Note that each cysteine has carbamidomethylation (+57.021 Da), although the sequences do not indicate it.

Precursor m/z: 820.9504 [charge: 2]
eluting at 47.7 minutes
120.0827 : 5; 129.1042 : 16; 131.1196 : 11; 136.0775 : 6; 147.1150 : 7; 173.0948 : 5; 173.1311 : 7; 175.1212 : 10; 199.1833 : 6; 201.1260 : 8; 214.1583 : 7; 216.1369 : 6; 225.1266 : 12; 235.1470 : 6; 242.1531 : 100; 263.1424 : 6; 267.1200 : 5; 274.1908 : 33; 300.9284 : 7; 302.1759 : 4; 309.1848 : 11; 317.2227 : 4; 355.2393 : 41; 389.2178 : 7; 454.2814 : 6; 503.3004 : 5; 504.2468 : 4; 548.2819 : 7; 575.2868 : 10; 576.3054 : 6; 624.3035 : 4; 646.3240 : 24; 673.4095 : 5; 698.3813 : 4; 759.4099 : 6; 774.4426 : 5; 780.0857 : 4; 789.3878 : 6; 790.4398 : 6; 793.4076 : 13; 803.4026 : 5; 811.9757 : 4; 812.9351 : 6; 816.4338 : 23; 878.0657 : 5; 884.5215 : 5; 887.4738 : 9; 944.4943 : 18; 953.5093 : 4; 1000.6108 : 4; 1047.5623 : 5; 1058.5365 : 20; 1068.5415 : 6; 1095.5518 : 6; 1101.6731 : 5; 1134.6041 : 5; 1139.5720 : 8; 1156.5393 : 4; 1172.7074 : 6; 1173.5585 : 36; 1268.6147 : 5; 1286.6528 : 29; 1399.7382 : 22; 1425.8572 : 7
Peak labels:
175.1212	y1 +R
274.1908	y2 +V
389.2178	y3 +D
504.2468	y4 +D
575.2868	y5 +A
646.3240	y6 +A
759.4099	y7 +I
816.4338	y8 +G
887.4738	y9 +A
944.4943	y10 +G
1058.5365	y11 +N
1173.5585	y12 +D
1286.6528	y13 +I
1399.7382	y14 +I
242.1531	b2 +IQ
355.2393	b3 +I
1156.5393	y12-NH3
225.1266	b2-NH3
214.1583	a2
Putative IDs:
1) IQIIDNGAGIAADDVR	0.90
Modified residues: none | Chemical formula: C69H117N21O25 | Precursor error: +20.3 ppm | Intensity explained: 60% | Cleavages seen: 14 of 15 | Source protein: DNA mismatch repair protein MutL (mutL, A0AAW9K099) | Residues: 55-70 | Precursor neutral mass: 1639.886 Da | Order taken from the database: I1-Q2
Likely co-fragmented peptide: SKGPVATLLVQEGTLK [z=2] - y1 147.1150, b2 216.1369, y7 774.4426, y9 1000.6108, y10 1101.6731, y11 1172.7074, y14 1425.8572

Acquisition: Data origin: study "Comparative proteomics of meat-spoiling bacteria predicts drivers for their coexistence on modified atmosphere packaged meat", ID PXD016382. Recorded for this sample: material: bacterial cells; medium: meat simulation medium; time: exponential growth phase. Digestion was done with trypsin. Fragmentation: HCD; instrument: Q Exactive HF-X.